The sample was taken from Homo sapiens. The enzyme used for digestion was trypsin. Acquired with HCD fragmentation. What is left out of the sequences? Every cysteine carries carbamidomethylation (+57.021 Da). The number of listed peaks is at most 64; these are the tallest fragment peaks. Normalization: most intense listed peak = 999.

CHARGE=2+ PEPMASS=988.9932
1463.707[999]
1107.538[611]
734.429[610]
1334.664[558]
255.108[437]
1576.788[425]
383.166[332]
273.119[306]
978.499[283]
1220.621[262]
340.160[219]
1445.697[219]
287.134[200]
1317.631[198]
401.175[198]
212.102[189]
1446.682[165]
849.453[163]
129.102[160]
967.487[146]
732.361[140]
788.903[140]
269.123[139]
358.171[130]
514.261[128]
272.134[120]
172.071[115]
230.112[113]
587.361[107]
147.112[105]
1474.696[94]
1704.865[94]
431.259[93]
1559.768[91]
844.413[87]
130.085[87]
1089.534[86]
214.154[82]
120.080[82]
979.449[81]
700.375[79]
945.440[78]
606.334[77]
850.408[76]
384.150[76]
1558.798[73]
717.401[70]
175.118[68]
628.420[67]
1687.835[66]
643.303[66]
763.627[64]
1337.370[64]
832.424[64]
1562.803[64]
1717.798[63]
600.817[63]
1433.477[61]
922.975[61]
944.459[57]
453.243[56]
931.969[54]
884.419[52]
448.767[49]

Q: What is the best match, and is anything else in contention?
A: (+43.01)-AGTQIENIEEDFRNGLK
Assignment confidence: 99%

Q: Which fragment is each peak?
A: 147.11: y1; 431.26: y4; 587.36: y5; 734.43: y6; 849.45: y7; 978.50: y8; 1107.54: y9; 1220.62: y10; 1334.66: y11; 1463.71: y12; 732.36: y12²⁺; 1576.79: y13; 788.90: y13²⁺; 1704.87: y14; 931.97: y16²⁺; 172.07: b2; 273.12: b3; 401.18: b4; 514.26: b5; 643.30: b6; 129.10: y1-H2O; 130.09: y1-NH3; 717.40: y6-NH3; 832.42: y7-NH3; 1089.53: y9-H2O; 1317.63: y11-NH3; 1445.70: y12-H2O; 1446.68: y12-NH3; 1558.80: y13-H2O; 1559.77: y13-NH3; 1687.84: y14-NH3; 844.41: y14-NH3²⁺; 255.11: b3-H2O; 383.17: b4-H2O; 384.15: b4-NH3; 212.10: internal TQ-H2O; 230.11: internal TQ; 269.12: internal GTQ-H2O; 287.13: internal GTQ; 120.08: immonium F

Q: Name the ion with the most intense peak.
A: m/z 1463.707 corresponds to y12, i.e. the last 12 residues (ENIEEDFRNGLK), charge 1+.

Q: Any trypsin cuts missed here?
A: The missed-cleavage count is 1, with no cut after R13.

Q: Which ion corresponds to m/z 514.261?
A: It is b5 at m/z 514.261: the first 5 residues (AGTQI), charge 1+.

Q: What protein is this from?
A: Alpha-actinin-2 (ACTN2, P35609), residues 55 to 71; the same sequence is also encoded elsewhere (other genes: 1).